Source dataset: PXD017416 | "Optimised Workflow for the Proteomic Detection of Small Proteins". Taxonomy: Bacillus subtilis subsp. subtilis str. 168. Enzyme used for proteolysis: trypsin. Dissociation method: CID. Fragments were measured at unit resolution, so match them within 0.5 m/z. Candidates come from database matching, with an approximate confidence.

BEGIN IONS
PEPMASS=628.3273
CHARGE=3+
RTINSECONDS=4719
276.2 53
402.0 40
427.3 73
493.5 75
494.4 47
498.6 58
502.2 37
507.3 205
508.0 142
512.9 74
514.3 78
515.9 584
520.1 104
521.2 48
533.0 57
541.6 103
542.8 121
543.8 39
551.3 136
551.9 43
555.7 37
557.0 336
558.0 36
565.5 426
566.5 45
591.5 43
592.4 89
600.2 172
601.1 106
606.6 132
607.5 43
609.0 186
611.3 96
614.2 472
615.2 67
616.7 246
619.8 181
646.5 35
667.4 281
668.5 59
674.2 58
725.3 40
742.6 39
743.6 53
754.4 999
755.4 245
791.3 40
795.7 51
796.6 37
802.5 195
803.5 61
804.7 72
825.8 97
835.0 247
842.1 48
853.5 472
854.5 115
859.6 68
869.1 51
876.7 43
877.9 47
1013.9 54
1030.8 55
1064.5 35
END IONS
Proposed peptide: AGNIHVPIGK[Carbamyl]VSFEDEK
Chance of being right: 90%
Other candidates: none
Precursor error: +0.8 ppm
Backbone bonds with an ion: 8 of 16
Peak labels: 276.2 is y2, 520.1 is y4, 667.4 is y5, 754.4 is y6, 853.5 is y7, 512.9 is y8++, 541.6 is y9++, 646.5 is y11++, 592.4 is b6, 802.5 is b8, 402.0 is b8++, 859.6 is b9, 1030.8 is b10, 515.9 is b10++, 565.5 is b11++, 609.0 is b12++, 502.2 is y4-H2O, 521.2 is y4 isotope, 668.5 is y5 isotope, 755.4 is y6 isotope, 803.5 is b8 isotope, 854.5 is y7 isotope